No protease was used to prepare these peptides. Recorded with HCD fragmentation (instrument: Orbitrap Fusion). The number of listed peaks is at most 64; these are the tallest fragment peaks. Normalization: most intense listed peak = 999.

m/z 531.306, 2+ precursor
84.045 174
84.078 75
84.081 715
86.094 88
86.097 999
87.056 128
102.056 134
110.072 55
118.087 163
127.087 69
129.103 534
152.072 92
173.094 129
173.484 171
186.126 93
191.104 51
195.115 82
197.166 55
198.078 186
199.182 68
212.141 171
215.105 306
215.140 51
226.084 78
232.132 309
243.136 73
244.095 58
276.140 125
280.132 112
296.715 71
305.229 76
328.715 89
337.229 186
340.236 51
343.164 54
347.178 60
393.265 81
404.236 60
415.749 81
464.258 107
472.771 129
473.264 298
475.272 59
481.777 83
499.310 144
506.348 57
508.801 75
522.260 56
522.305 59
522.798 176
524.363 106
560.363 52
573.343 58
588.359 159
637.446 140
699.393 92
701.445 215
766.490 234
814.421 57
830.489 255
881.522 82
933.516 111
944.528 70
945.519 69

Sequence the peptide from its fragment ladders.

A precursor at m/z 531.306 with charge 2+ means a neutral mass of 1060.597 Da.

The y ladder begins at 19.018 (water plus a proton) and is read from the C-terminus:
y1 118.087: +99.069 = V
y2 232.132: +114.045 = N
y 933.516: +701.384 = unidentified residues
From: last y ion; to: whole peptide (MH+); difference: 128.09 = K

The b ions, taken from the N-terminus, build up from a proton (1.007):
b2 276.140: +275.133 = a gap that fits F + Q, or K + M(+15.99) (order open)
b3 404.236: +128.096 = K
b4 475.272: +71.036 = A
b5 588.359: +113.087 = L/I
b6 701.445: +113.086 = L/I
b7 830.489: +129.044 = E
b8 944.528: +114.039 = N
The gap from the last b ion to the whole peptide (MH+, less water) is 99.07, which corresponds to V

b 276.140 plus y 933.516 differs from the neutral mass plus two protons by 147.04 = M(+15.99)

This spectrum was matched to KM[+15.9949]KALIENV, which has a computed mass of 1060.595 Da. The masses do not tell L from I, so that choice is not read from the ladders.

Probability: 0.99
Peak annotations: immonium E-H2O at 84.05, immonium K-NH3 at 84.08, immonium L/I at 86.10, immonium N at 87.06, immonium E at 102.06, y1 at 118.09, b2-CH4SO at 212.14, y2-NH3 at 215.11, y2 at 232.13, b2 at 276.14, b3-CH4SO at 340.24, y3-H2O at 343.16, int M[+15.9949]KA at 347.18, b3 at 404.24, b7²⁺ at 415.75, b8-NH3²⁺ at 464.26, b8²⁺ at 472.77, b4 at 475.27, precursor-CH4SO²⁺ at 499.31, precursor-H2O²⁺ at 522.31, precursor-NH3²⁺ at 522.80, b5-CH4SO at 524.36, a5 at 560.36, b5 at 588.36, b6-CH4SO at 637.45, b6 at 701.45, b7-CH4SO at 766.49, b7 at 830.49, y8 at 933.52, b8 at 944.53